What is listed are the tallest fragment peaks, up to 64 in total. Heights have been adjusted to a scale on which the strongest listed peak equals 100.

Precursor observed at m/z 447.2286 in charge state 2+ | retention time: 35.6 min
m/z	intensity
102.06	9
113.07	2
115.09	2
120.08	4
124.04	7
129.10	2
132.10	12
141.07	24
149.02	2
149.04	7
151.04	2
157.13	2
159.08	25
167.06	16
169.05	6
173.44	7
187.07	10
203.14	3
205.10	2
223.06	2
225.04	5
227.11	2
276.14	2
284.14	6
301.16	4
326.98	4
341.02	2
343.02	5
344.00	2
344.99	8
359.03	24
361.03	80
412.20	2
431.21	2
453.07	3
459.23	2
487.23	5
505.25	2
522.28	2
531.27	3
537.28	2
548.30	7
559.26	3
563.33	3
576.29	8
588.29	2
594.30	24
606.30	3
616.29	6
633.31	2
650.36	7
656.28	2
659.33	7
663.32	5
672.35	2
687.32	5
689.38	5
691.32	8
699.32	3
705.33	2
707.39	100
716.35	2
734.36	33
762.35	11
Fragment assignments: y(1) 132.10; y(2) 203.14; y(5) 563.33; y(6) 650.36; y(7) 707.39; b(2) 187.07; b(5) 487.23; b(7) 691.32; b(8) 762.35; y(7)-H2O 689.38; b(6)-H2O 616.29; a(2) 159.08; a(5) 459.23; a(7) 663.32; a(8) 734.36; int(FGA) 276.14; int(GSR) 301.16; immonium E 102.06; immonium F 120.08
Possible peptides:
- GEGSRFGAI 99%
Molecular formula: C38H60N12O13; Theoretical neutral mass: 892.4403 Da; Share of listed intensity explained: 45%; Bonds covered: 6 of 8; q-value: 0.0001; Organism: Homo sapiens

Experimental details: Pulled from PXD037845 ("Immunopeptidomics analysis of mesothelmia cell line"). Source organism: Homo sapiens. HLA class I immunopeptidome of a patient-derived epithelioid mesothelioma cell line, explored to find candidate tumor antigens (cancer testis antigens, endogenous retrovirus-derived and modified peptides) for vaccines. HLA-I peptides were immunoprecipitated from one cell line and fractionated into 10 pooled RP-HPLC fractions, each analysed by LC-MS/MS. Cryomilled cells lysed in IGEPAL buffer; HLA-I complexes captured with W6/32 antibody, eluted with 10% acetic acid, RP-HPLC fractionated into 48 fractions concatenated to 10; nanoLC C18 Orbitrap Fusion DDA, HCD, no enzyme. Digestion enzyme: none used. Instrument | Orbitrap Fusion.